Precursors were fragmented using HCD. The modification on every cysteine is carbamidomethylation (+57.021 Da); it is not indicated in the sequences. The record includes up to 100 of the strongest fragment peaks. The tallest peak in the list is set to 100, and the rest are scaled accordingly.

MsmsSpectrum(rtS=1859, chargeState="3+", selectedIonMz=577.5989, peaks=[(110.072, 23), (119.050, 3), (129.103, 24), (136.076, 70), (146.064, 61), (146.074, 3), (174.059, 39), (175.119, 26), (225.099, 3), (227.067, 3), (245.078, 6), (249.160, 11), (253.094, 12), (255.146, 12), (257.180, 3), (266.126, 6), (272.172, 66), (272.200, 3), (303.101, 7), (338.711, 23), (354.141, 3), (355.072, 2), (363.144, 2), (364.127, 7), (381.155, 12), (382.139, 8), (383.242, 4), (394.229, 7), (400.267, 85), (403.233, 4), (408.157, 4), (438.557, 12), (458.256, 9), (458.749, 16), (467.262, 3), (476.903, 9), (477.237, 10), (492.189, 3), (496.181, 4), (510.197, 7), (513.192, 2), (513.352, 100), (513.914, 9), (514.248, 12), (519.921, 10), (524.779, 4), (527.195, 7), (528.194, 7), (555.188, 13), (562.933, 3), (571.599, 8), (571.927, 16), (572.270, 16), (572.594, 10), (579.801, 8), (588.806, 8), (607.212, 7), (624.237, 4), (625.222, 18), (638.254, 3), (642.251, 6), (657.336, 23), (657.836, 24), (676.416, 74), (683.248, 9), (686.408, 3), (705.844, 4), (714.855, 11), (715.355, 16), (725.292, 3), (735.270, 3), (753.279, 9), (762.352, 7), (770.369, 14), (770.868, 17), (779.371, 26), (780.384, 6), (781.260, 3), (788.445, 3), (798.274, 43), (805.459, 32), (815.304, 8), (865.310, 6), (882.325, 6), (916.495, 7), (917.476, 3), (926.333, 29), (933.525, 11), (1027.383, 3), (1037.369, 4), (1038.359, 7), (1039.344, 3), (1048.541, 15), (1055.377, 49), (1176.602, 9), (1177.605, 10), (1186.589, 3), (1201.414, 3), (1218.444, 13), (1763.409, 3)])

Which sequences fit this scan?
[Acetyl]-MEDHQDQEYIKPR
P(correct): 99%

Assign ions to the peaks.
  110.07 Imm-H
  136.08 Imm-Y
  146.06 a1+
  174.06 b1+
  175.12 y1+
  225.10 internal DH-CO
  227.07 internal ED-H2O
  245.08 internal ED
  253.09 internal DH
  255.15 y2-NH3+
  257.18 y4++
  266.13 internal HQ
  272.17 y2+
  303.10 b2+
  338.71 y5++
  364.13 internal EDH-H2O
  381.16 internal DHQ
  382.14 internal EDH
  383.24 y3-NH3+
  394.23 y6-H2O++
  400.27 y3+
  403.23 y6++
  438.56 y10+++
  458.26 y7-H2O++
  458.75 y7-NH3++
  467.26 y7++
  476.90 y11+++
  477.24 y11+++ iso1
  496.18 internal DHQD
  510.20 internal EDHQ
  513.35 y4+
  524.78 y8++
  527.20 a4+
  528.19 b8++
  555.19 b4+
  571.60 parent-H2O+++
  571.93 parent-NH3+++
  579.80 y9-H2O++
  588.81 y9++
  657.34 y10++
  657.84 y10++ iso1
  676.42 y5+
  683.25 b5+
  705.84 y11-H2O++
  714.86 y11++
  715.36 y11++ iso1
  770.37 y12-H2O++
  770.87 y12-H2O++ iso1
  779.37 y12++
  798.27 b6+
  805.46 y6+
  916.50 y7-NH3+
  926.33 b7+
  933.53 y7+
  1027.38 a8+
  1037.37 b8-H2O+
  1038.36 b8-NH3+
  1048.54 y8+
  1055.38 b8+
  1176.60 y9+
  1177.61 y9+ iso1
  1201.41 b9-NH3+
  1218.44 b9+